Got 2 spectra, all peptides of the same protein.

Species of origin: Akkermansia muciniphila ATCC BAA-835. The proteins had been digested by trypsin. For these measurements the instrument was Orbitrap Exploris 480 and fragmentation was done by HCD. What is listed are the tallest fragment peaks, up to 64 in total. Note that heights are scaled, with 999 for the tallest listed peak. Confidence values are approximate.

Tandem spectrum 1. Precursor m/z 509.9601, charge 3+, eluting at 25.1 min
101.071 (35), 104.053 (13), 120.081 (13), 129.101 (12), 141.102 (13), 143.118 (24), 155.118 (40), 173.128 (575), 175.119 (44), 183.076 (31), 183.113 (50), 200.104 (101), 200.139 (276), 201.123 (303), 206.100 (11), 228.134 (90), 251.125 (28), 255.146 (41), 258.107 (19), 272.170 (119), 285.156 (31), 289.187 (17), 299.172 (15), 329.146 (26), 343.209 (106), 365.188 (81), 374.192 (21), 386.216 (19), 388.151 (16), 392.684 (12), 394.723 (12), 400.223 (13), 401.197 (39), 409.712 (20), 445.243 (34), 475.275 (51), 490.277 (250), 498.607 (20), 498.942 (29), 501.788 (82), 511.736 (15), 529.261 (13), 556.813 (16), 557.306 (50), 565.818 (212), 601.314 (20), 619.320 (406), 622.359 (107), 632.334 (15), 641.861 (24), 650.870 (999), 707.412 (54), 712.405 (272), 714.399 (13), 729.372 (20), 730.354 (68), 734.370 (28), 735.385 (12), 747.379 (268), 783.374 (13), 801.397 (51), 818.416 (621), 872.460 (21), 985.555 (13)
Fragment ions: y1+ (175.12), y5+ (632.33), y6++ (394.72), y7++ (445.24), y8++ (501.79), y9++ (565.82), y10++ (622.36), y11++ (650.87), y12++ (707.41), b2+ (228.13), b3+ (285.16), y7-NH3+ (872.46), y9-H2O++ (556.81), y9-NH3++ (557.31), y11-H2O++ (641.86), a2+ (200.14), internal-GIQ (299.17), imm Q (101.07)
Best match: NLGIQLTREQLSR [0.99]
Further peaks fit a co-eluting peptide: SLAQEFAPR, 2+, precursor 509.77. Ions: b2+ (201.12), y2+ (272.17), y3+ (343.21), y4+ (490.28), b5+ (529.26), y5+ (619.32), y6+ (747.38), y7+ (818.42)

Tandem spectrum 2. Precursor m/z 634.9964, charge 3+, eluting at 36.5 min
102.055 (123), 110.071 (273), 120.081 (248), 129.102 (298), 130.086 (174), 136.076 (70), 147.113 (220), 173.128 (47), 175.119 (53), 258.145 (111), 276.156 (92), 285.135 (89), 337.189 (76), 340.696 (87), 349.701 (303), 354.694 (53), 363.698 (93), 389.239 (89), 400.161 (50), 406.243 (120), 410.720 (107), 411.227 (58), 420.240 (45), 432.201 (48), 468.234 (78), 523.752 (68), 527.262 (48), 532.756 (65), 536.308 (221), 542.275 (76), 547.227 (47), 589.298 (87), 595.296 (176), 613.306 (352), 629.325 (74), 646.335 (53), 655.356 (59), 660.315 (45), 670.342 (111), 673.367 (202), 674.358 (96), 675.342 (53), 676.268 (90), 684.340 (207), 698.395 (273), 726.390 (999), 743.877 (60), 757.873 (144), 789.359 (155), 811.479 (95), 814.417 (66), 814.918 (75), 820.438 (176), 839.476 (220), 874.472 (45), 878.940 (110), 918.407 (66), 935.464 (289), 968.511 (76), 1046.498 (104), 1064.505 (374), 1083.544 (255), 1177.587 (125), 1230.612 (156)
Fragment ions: y1+ (147.11), y2+ (276.16), y3+ (389.24), y4+ (536.31), y5+ (673.37), y5++ (337.19), y6+ (820.44), y6++ (410.72), y7+ (935.46), y7++ (468.23), y8+ (1064.51), y8++ (532.76), y9+ (1177.59), y9++ (589.30), b7+ (613.31), b8+ (726.39), b8++ (363.70), b9+ (839.48), b9++ (420.24), b10+ (968.51), b11+ (1083.54), b11++ (542.28), b12+ (1230.61), b13++ (684.34), b14++ (757.87), b15++ (814.42), b16++ (878.94), y1-H2O+ (129.10), y1-NH3+ (130.09), y2-H2O+ (258.15), y5-H2O+ (655.36), y8-H2O+ (1046.50), y8-H2O++ (523.75), b7-H2O+ (595.30), b8-H2O++ (354.69), a8+ (698.40), a9+ (811.48), prec-NH3+++ (629.33), internal-FH (285.14), internal-DFH (400.16), internal-FHF (432.20), internal-HFLE (527.26), internal-DFHF (547.23), imm E (102.06), imm H (110.07), imm F (120.08), b15++ isotope (814.92)
Best match: AGSRGPSLLEDFHFLEK [0.99]

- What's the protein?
  Catalase (Amuc_2070, B2UPA8).

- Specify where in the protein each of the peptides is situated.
  AGSRGPSLLEDFHFLEK (95-111), NLGIQLTREQLSR (557-569).

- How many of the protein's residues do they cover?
  Residue count: 30 covered of 751 total (4%).